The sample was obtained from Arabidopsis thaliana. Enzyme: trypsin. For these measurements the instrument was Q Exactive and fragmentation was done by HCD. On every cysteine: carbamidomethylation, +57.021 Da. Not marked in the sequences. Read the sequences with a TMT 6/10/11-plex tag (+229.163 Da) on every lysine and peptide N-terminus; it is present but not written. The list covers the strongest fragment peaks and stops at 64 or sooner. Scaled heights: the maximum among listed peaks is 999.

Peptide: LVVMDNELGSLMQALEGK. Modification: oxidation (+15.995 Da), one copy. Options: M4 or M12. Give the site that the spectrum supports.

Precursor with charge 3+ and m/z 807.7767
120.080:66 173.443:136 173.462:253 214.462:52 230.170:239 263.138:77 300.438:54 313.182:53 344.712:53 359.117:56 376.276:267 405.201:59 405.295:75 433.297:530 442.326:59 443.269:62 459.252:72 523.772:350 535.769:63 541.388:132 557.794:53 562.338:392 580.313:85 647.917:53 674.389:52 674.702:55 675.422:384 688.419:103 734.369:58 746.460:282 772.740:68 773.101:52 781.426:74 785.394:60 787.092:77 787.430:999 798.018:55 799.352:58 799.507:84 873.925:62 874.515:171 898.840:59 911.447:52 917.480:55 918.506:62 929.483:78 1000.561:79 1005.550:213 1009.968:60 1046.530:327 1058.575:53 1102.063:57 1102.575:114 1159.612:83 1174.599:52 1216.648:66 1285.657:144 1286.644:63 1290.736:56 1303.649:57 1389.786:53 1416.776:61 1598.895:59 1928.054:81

So it is M4: LVVM(ox)DNELGSLMQALEGK. The site that agrees with b4 at 688.419, y7 at 1005.550 and b7 at 1046.530 is M4 and not M12.

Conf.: secure
Peaks accounted for:
| m/z | ion |
|---|---|
| 230.170 | cleaved tag |
| 359.117 | int(DNE) |
| 376.276 | y1 |
| 433.297 | y2 |
| 442.326 | b2 |
| 541.388 | b3 |
| 562.338 | y3 |
| 675.422 | y4 |
| 688.419 | b4 |
| 746.460 | y5 |
| 874.515 | y6 |
| 917.480 | b6 |
| 1005.550 | y7 |
| 1046.530 | b7 |
| 1159.612 | b8 |
| 1216.648 | b9 |
| 1285.657 | b10-18 |
| 1286.644 | b10-17 |
| 1416.776 | b11 |